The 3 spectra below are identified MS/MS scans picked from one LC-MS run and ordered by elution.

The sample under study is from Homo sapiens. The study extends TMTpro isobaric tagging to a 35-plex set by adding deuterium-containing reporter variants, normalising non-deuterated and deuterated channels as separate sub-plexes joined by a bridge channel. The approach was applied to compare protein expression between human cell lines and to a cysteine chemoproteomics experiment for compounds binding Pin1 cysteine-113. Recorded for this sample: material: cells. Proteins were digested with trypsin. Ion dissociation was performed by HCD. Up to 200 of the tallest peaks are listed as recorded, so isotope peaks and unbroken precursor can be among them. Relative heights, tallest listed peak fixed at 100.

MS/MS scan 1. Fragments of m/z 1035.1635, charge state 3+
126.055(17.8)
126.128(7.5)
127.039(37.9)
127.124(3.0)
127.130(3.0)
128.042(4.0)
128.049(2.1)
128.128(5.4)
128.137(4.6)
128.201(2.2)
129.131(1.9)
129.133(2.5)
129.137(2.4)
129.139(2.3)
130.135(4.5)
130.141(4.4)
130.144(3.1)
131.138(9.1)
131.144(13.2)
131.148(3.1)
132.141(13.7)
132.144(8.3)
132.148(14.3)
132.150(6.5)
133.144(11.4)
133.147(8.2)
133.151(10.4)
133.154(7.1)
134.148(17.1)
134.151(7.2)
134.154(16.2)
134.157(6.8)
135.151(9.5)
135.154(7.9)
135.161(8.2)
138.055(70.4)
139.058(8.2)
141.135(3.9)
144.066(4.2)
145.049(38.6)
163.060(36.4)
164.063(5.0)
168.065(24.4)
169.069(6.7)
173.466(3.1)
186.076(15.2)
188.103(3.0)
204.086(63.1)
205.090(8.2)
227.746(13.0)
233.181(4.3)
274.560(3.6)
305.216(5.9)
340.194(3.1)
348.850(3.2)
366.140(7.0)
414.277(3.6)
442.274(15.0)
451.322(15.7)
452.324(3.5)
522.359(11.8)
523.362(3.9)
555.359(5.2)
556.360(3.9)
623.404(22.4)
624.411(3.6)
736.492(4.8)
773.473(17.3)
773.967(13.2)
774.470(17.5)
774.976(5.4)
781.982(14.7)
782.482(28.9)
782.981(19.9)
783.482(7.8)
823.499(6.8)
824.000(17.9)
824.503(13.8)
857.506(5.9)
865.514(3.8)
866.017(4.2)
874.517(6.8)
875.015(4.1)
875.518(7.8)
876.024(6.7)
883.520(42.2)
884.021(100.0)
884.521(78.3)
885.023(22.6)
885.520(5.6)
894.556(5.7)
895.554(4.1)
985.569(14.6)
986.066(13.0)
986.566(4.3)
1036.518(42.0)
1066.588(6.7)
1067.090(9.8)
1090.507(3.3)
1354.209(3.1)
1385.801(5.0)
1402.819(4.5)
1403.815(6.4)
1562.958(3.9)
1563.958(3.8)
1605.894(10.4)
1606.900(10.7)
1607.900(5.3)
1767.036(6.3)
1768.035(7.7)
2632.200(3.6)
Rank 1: (tmtpro)-HLN(HexNAc2Hex7)GTITAK(tmtpro) (0.90)
Interpreted peaks:
m/z 138.06: ox HexNAc fragment
m/z 204.09: ox HexNAc
m/z 883.52: Y1^2
m/z 168.07: ox HexNAc-2H2O
m/z 623.40: y3
m/z 134.15: reporter
m/z 134.15: reporter
m/z 451.32: y1
m/z 186.08: ox HexNAc-H2O
m/z 442.27: b1
m/z 781.98: Y0^2
m/z 132.15: reporter
m/z 132.14: reporter
m/z 131.14: reporter
m/z 522.36: y2
m/z 133.14: reporter
m/z 133.15: reporter
m/z 135.15: reporter
m/z 131.14: reporter
m/z 132.14: reporter
m/z 205.09: ox HexNAc iso1
m/z 133.15: reporter
m/z 135.16: reporter
m/z 139.06: ox HexNAc fragment iso1
m/z 135.15: reporter
m/z 126.13: reporter
m/z 134.15: reporter
m/z 133.15: reporter
m/z 366.14: ox HexHexNAc
m/z 134.16: reporter
m/z 169.07: ox HexNAc-2H2O iso1
m/z 132.15: reporter
m/z 305.22: whole tag
m/z 894.56: y6
m/z 128.13: reporter
m/z 555.36: b2
m/z 736.49: y4
m/z 128.14: reporter
m/z 130.14: reporter
m/z 130.14: reporter
m/z 144.07: ox HexNAc fragment
m/z 895.55: y6 iso1
m/z 523.36: y2 iso1
m/z 1562.96: Y0
m/z 556.36: b2 iso1
m/z 1563.96: Y0 iso1
m/z 624.41: y3 iso1
m/z 414.28: a1
m/z 452.32: y1 iso1
m/z 131.15: reporter
m/z 130.14: reporter
m/z 127.13: reporter
m/z 127.12: reporter
m/z 129.13: reporter
m/z 129.14: reporter
m/z 129.14: reporter
m/z 129.13: reporter

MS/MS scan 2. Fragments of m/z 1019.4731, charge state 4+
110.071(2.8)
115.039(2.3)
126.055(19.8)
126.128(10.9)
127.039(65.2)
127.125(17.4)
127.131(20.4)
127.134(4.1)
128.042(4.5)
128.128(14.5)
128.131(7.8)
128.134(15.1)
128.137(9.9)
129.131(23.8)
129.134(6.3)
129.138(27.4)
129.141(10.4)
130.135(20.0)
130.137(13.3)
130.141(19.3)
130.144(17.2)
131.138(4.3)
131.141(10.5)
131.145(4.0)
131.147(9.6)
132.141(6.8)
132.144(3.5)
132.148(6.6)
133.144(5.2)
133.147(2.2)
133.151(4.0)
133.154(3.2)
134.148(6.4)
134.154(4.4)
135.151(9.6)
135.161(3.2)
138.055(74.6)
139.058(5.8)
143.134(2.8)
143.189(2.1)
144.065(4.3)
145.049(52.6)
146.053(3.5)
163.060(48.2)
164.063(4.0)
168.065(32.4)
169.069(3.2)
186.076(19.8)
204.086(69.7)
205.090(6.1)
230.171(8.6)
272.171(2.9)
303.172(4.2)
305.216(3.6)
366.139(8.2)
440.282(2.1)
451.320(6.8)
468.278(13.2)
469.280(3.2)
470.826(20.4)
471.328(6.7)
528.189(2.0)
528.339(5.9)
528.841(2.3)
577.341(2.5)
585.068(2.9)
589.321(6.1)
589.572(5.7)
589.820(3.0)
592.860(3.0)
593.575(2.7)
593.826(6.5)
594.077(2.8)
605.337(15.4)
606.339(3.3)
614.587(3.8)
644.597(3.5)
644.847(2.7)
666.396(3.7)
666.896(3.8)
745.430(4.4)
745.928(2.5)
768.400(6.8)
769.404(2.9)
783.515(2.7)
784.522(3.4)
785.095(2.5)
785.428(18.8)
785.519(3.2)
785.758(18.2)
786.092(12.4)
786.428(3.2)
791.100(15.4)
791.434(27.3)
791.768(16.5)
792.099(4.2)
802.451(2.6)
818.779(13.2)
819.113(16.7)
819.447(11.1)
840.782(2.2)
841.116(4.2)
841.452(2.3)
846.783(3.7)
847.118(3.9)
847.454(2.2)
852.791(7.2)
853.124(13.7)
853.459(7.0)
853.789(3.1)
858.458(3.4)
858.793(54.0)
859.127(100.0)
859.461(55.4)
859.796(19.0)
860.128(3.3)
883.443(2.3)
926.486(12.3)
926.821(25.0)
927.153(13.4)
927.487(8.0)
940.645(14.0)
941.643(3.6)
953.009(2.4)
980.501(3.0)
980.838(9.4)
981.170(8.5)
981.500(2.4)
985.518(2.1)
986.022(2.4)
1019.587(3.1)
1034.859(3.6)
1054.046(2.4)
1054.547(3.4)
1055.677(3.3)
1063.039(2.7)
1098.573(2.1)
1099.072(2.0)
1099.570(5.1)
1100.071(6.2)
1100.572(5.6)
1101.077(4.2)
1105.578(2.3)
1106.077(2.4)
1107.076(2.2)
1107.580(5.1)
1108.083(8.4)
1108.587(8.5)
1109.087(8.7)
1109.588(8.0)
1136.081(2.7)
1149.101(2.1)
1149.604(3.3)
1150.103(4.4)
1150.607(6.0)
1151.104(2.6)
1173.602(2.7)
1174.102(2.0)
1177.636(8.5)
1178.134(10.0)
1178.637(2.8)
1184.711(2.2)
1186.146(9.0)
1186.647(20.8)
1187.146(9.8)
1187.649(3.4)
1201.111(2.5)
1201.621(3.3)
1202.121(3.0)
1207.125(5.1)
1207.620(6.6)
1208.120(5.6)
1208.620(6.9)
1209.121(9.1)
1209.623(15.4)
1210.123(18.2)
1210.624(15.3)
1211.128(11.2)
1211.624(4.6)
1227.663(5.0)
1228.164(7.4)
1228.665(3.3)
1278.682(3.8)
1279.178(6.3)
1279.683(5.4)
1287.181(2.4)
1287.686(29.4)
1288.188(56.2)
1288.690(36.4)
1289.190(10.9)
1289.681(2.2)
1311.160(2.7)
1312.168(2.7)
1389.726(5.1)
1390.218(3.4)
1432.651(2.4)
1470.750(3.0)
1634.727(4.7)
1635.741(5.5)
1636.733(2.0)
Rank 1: (tmtpro)-YHYN(HexNAc2Hex8)GTFEDGK(tmtpro)K(tmtpro) isolated at M+1 (0.90)
Interpreted peaks:
m/z 859.13: Y1^3 iso1
m/z 138.06: ox HexNAc fragment
m/z 204.09: ox HexNAc
m/z 1288.19: Y1^2 iso1
m/z 859.46: Y1^3 iso2
m/z 858.79: Y1^3
m/z 1288.69: Y1^2 iso2
m/z 168.07: ox HexNAc-2H2O
m/z 1287.69: Y1^2
m/z 129.14: reporter
m/z 791.43: Y0^3 iso1
m/z 926.82: Y2^3 iso1
m/z 129.13: reporter
m/z 1186.65: Y0^2 iso1
m/z 470.83: y3^2
m/z 127.13: reporter
m/z 130.14: reporter
m/z 186.08: ox HexNAc-H2O
m/z 130.14: reporter
m/z 859.80: Y1^3 iso3
m/z 127.13: reporter
m/z 130.14: reporter
m/z 791.77: Y0^3 iso2
m/z 791.10: Y0^3
m/z 605.34: b2
m/z 128.13: reporter
m/z 128.13: reporter
m/z 940.65: y3
m/z 927.15: Y2^3 iso2
m/z 130.14: reporter
m/z 468.28: b1
m/z 926.49: Y2^3
m/z 1289.19: Y1^2 iso3
m/z 126.13: reporter
m/z 131.14: reporter
m/z 129.14: reporter
m/z 128.14: reporter
m/z 1187.15: Y0^2 iso2
m/z 131.15: reporter
m/z 135.15: reporter
m/z 980.84: Y3^3 iso1
m/z 1186.15: Y0^2
m/z 981.17: Y3^3 iso2
m/z 366.14: ox HexHexNAc
m/z 927.49: Y2^3 iso3
m/z 128.13: reporter
m/z 768.40: b3
m/z 451.32: y1
m/z 132.14: reporter
m/z 471.33: y3^2 iso1
m/z 132.15: reporter
m/z 593.83: Y0^4 iso1
m/z 134.15: reporter
m/z 129.13: reporter
m/z 205.09: ox HexNAc iso1
m/z 528.34: y4^2
m/z 139.06: ox HexNAc fragment iso1
m/z 133.14: reporter
m/z 134.15: reporter
m/z 745.43: y8^2
m/z 131.14: reporter
m/z 144.07: ox HexNAc fragment
m/z 303.17: b2^2
m/z 792.10: Y0^3 iso3
m/z 127.13: reporter
m/z 131.15: reporter
m/z 133.15: reporter
m/z 666.90: y6^2 iso1
m/z 666.40: y6^2
m/z 305.22: whole tag
m/z 941.64: y3 iso1
m/z 132.14: reporter
m/z 1187.65: Y0^2 iso3
m/z 1055.68: y4
m/z 606.34: b2 iso1
m/z 135.16: reporter
m/z 133.15: reporter
m/z 469.28: b1 iso1
m/z 169.07: ox HexNAc-2H2O iso1
m/z 980.50: Y3^3
m/z 592.86: y5^2
m/z 769.40: b3 iso1
m/z 110.07: imm. H
m/z 594.08: Y0^4 iso2
m/z 593.58: Y0^4
m/z 802.45: y9^2
m/z 577.34: a2
m/z 745.93: y8^2 iso1
m/z 981.50: Y3^3 iso3
m/z 528.84: y4^2 iso1
m/z 133.15: reporter
m/z 1184.71: y5
m/z 440.28: a1
m/z 528.19: ox Hex2HexNAc

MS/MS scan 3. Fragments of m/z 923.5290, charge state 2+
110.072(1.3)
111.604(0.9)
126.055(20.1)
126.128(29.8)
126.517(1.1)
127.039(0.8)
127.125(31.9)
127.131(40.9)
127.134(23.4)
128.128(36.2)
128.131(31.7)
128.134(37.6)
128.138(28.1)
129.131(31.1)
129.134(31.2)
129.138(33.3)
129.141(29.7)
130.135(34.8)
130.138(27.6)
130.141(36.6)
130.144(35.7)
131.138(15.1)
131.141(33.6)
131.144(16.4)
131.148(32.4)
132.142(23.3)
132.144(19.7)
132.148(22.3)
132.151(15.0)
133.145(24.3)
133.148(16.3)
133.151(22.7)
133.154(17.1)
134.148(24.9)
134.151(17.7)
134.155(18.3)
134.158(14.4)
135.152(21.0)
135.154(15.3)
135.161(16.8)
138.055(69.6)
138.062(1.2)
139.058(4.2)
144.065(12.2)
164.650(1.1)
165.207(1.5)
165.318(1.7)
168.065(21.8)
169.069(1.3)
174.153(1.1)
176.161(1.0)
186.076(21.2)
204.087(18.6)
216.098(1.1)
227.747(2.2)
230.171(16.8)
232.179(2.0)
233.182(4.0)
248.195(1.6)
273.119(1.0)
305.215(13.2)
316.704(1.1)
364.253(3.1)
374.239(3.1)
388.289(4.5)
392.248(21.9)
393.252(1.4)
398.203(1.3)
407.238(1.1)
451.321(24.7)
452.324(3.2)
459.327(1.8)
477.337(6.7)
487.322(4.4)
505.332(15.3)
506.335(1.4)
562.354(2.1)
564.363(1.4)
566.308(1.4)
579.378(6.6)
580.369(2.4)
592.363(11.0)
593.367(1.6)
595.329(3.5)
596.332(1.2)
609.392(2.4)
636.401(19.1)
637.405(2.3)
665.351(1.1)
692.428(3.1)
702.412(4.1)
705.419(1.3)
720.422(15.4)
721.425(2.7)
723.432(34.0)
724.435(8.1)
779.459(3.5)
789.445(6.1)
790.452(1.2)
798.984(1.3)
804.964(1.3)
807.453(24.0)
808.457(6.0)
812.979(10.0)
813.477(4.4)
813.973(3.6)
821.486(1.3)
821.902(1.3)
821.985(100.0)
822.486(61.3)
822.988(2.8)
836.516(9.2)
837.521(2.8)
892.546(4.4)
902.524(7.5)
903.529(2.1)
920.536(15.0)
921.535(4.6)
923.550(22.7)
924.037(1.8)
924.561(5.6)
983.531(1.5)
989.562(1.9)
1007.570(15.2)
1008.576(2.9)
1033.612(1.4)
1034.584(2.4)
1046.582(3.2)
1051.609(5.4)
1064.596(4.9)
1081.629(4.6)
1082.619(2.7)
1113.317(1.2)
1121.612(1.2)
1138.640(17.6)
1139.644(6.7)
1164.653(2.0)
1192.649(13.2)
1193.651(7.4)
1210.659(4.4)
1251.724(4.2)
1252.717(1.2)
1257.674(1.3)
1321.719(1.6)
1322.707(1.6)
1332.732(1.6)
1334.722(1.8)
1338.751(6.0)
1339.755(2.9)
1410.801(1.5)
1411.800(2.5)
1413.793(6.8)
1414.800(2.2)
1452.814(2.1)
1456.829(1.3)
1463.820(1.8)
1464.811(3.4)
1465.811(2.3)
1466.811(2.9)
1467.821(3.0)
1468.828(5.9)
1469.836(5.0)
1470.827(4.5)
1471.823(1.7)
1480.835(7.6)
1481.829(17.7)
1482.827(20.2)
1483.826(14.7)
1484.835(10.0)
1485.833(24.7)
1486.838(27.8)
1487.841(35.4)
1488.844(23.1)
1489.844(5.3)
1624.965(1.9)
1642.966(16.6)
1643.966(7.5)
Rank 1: (tmtpro)-SISQSISGQK(tmtpro) + O-linked sugar of composition HexNAc1 (+203.079 Da) (site open) (0.90)
Interpreted peaks:
m/z 821.99: Y0^2
m/z 138.06: ox HexNAc fragment
m/z 822.49: Y0^2 iso1
m/z 127.13: reporter
m/z 128.13: reporter
m/z 130.14: reporter
m/z 128.13: reporter
m/z 130.14: reporter
m/z 130.14: reporter
m/z 723.43: y4
m/z 131.14: reporter
m/z 129.14: reporter
m/z 131.15: reporter
m/z 127.13: reporter
m/z 128.13: reporter
m/z 129.13: reporter
m/z 129.13: reporter
m/z 126.13: reporter
m/z 129.14: reporter
m/z 128.14: reporter
m/z 130.14: reporter
m/z 134.15: reporter
m/z 451.32: y1
m/z 133.15: reporter
m/z 807.45: b5
m/z 127.13: reporter
m/z 132.14: reporter
m/z 133.15: reporter
m/z 132.15: reporter
m/z 392.25: b1
m/z 168.07: ox HexNAc-2H2O
m/z 186.08: ox HexNAc-H2O
m/z 135.15: reporter
m/z 132.14: reporter
m/z 636.40: y3
m/z 204.09: ox HexNAc
m/z 134.16: reporter
m/z 134.15: reporter
m/z 1138.64: y8
m/z 133.15: reporter
m/z 135.16: reporter
m/z 1642.97: Y0
m/z 131.14: reporter
m/z 133.15: reporter
m/z 720.42: b4
m/z 505.33: b2
m/z 135.15: reporter
m/z 1007.57: b7
m/z 131.14: reporter
m/z 132.15: reporter
m/z 920.54: b6
m/z 134.16: reporter
m/z 1192.65: b9
m/z 305.22: whole tag
m/z 144.07: ox HexNAc fragment
m/z 592.36: b3
m/z 836.52: y5
m/z 724.44: y4 iso1
m/z 902.52: b6-18
m/z 1643.97: Y0 iso1
m/z 1193.65: b9 iso1
m/z 477.34: a2
m/z 1139.64: y8 iso1
m/z 579.38: y2
m/z 789.45: b5-18
m/z 808.46: b5 iso1
m/z 1051.61: y7
m/z 1064.60: b8
m/z 921.54: b6 iso1
m/z 892.55: a6
m/z 487.32: b2-18
m/z 139.06: ox HexNAc fragment iso1
m/z 1251.72: y9
m/z 702.41: b4-18
m/z 779.46: a5
m/z 452.32: y1 iso1
m/z 1046.58: b8-18
m/z 692.43: a4
m/z 364.25: a1
m/z 1008.58: b7 iso1
m/z 822.99: Y0^2 iso2
m/z 837.52: y5 iso1
m/z 721.43: b4 iso1
m/z 1034.58: y7-17
m/z 637.41: y3 iso1
m/z 562.35: y2-17
m/z 903.53: b6-18 iso1
m/z 1164.65: a9
m/z 989.56: b7-18
m/z 593.37: b3 iso1
m/z 506.34: b2 iso1
m/z 393.25: b1 iso1
m/z 564.36: a3
m/z 705.42: y4-18
m/z 169.07: ox HexNAc-2H2O iso1
m/z 1252.72: y9 iso1
m/z 790.45: b5-18 iso1
m/z 1121.61: y8-17
m/z 216.10: int. SQ
m/z 273.12: int. SGQ